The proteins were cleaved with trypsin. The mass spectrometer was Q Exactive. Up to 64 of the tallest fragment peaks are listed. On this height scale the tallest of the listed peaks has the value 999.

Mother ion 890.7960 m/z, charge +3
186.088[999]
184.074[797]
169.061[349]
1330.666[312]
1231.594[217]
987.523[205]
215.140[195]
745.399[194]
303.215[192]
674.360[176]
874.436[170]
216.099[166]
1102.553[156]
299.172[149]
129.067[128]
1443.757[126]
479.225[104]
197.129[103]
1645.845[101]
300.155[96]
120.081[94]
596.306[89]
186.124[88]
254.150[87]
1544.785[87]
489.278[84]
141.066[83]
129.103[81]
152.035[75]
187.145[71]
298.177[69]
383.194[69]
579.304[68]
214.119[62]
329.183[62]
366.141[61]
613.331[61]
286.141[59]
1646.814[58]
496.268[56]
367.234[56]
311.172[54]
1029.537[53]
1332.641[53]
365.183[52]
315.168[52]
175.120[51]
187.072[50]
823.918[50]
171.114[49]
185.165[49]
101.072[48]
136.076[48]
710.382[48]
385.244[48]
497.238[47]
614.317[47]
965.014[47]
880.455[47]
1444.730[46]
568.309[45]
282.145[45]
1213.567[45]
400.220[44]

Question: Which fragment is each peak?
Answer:
- 303.215: y2
- 489.278: y4
- 674.360: y6
- 745.399: y7
- 874.436: y8
- 987.523: y9
- 1102.553: y10
- 1231.594: y11
- 1330.666: y12
- 1443.757: y13
- 1544.785: y14
- 1645.845: y15
- 965.014: y18²⁺
- 1029.537: y19²⁺
- 186.088: b2
- 299.172: b3
- 400.220: b4
- 613.331: b6
- 129.103: y1-H2O
- 169.061: b2-NH3
- 282.145: b3-NH3
- 383.194: b4-NH3
- 497.238: b5-NH3
- 596.306: b6-NH3
- 129.067: internal AG
- 171.114: internal GL
- 186.124: internal NV-CO
- 187.072: internal EG
- 187.145: internal LT-CO
- 197.129: internal LT-H2O
- 214.119: internal NV
- 215.140: internal LT
- 216.099: internal TN
- 286.141: internal VEG
- 300.155: internal EGL
- 311.172: internal LTN-H2O
- 315.168: internal TNV
- 329.183: internal LTN
- 385.244: internal GLLT
- 101.072: imm. Q

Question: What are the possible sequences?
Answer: GQLTNVEGLLTTIVEDLEAGQADRK
Confidence in the match: good